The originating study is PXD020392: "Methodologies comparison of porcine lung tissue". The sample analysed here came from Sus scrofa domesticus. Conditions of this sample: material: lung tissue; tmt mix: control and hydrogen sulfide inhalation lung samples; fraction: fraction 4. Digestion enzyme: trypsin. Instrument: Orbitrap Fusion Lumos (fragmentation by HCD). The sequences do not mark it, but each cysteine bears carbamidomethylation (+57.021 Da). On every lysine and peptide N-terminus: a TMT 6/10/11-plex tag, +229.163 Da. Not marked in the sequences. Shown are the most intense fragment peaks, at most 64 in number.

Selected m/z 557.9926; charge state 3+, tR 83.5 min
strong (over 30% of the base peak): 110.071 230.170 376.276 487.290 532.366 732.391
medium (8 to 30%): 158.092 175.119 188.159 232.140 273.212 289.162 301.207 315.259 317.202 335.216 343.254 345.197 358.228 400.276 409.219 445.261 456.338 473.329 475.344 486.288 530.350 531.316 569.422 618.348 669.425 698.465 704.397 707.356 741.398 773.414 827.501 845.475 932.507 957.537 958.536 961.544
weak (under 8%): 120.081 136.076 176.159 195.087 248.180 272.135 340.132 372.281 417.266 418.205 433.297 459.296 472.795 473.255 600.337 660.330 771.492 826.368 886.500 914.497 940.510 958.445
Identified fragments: 110.071 = immonium H | 230.170 = whole tag | 273.212 = a1 | 301.207 = b1 | 335.216 = y4^2+ | 372.281 = a2 | 376.276 = y1 | 400.276 = b2 | 409.219 = internal-LSAH | 475.344 = y2 | 531.316 = b3 | 532.366 = y3 | 600.337 = b4-H2O | 618.348 = b4 | 669.425 = y4 | 704.397 = a5 | 732.391 = b5 | 827.501 = y6 | 845.475 = b6 | 914.497 = b7-H2O | 932.507 = b7
Interpretation: AVMSNLSAHGVK (prob. 0.99)
Modified residues: only the fixed ones
Calculated mass: 1670.9544 Da
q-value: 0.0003
Precursor neutral mass: 1670.956 Da
Apparently also in the isolation window: ILIEENR (2+), giving 175.119 = y1 | 289.162 = y2 | 418.205 = y3 | 456.338 = b2 | 569.422 = b3 | 660.330 = y5 | 698.465 = b4 | 773.414 = y6